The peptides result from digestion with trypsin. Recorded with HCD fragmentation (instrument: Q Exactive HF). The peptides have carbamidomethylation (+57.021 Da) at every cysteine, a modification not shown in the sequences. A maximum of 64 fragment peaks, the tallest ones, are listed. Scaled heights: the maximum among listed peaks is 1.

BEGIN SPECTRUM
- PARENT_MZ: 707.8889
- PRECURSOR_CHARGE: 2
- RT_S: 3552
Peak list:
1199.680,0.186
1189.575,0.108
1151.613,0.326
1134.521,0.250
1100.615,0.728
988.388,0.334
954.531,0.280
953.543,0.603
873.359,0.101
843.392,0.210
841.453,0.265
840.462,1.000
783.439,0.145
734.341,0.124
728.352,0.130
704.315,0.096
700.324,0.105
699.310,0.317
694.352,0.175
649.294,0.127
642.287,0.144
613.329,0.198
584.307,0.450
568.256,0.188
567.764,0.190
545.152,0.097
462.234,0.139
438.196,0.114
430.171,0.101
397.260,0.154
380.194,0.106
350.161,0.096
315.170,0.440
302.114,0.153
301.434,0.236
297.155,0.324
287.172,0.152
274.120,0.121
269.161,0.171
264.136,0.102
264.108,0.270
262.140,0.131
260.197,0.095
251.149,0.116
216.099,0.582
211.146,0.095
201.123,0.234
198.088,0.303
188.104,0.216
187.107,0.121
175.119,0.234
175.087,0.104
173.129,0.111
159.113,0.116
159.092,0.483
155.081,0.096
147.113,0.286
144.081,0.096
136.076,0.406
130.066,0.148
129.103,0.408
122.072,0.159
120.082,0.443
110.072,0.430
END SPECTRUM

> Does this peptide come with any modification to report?
Nope.

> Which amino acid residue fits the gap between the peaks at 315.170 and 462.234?
The separation is 147.064, consistent with phenylalanine (F) at residue mass 147.068.

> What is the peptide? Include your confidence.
{"NTVFLGGLTDHLK": "99%"}

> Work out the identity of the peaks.
147.113 -> y1 +K, 260.197 -> y2 +L, 397.260 -> y3 +H, 613.329 -> y5 +TD, 783.439 -> y7 +GL, 840.462 -> y8 +G, 953.543 -> y9 +L, 1100.615 -> y10 +F, 1199.680 -> y11 +V, 216.099 -> b2 +NT, 315.170 -> b3 +V, 462.234 -> b4 +F, 129.103 -> y1-H2O, 198.088 -> b2-H2O, 297.155 -> b3-H2O, 188.104 -> a2, 287.172 -> a3, 173.129 -> int. TV-CO, 201.123 -> int. TV, 251.149 -> int. HL, 110.072 -> H immonium, 120.082 -> F immonium

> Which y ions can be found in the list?
y1, y2, y3, y5, y7, y8, y9, y10 and y11.

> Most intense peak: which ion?
The ion observed at m/z 840.462 is y8. It represents the last 8 residues (GGLTDHLK), charge 1+.